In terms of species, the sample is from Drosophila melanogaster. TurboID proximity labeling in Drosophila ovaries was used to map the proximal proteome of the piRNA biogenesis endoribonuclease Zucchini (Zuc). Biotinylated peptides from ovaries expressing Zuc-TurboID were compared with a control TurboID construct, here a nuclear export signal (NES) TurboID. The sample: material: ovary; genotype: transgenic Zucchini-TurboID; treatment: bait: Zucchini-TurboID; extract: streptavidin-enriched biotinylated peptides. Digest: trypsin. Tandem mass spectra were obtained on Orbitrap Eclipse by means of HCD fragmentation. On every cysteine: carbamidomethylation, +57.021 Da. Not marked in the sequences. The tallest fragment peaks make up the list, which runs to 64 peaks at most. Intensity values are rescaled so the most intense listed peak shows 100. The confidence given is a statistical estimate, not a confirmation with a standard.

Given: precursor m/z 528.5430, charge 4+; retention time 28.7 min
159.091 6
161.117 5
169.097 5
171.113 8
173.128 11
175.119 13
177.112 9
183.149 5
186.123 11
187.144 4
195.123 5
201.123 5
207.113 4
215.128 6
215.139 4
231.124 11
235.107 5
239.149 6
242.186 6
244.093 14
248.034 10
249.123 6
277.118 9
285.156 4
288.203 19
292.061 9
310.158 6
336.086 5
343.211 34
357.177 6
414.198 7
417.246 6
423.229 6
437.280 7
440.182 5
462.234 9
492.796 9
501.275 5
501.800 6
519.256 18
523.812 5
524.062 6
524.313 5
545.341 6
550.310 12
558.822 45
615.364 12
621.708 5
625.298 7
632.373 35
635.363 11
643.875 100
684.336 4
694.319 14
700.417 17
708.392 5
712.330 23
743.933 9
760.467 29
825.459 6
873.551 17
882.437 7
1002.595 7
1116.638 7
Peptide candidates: {"GKFEYSLGLNELKSKELR": "99%"}
Molecular formula: C95H155N25O29; Share of listed intensity explained: 74%; Protein: MIP17260p (Prip, D3DMU9); Protein's organism: Drosophila melanogaster; Residues the ladder does not order: G1-K2, F3-E4
Matched peaks:
b2-NH3 169.097
int(LG) 171.113
int(SL-CO) 173.128
y1 175.119
b2 186.123
int(SL) 201.123
int(LK) 242.186
int(NE) 244.093
int(FE-CO) 249.123
int(FE) 277.118
int(GLN) 285.156
y2 288.203
int(LNE) 357.177
int(GLNE) 414.198
y3 417.246
y7(2+) 437.280
int(FEY) 440.182
b4 462.234
y8-H2O(2+) 492.796
y8(2+) 501.800
y4 545.341
y9-NH3(2+) 550.310
y9(2+) 558.822
y10(2+) 615.364
b5 625.298
y5 632.373
y11-NH3(2+) 635.363
y11(2+) 643.875
a6 684.336
b6-H2O 694.319
y12(2+) 700.417
b6 712.330
y13(2+) 743.933
y6 760.467
y14(2+) 825.459
y7 873.551
b8 882.437
y8 1002.595
y9 1116.638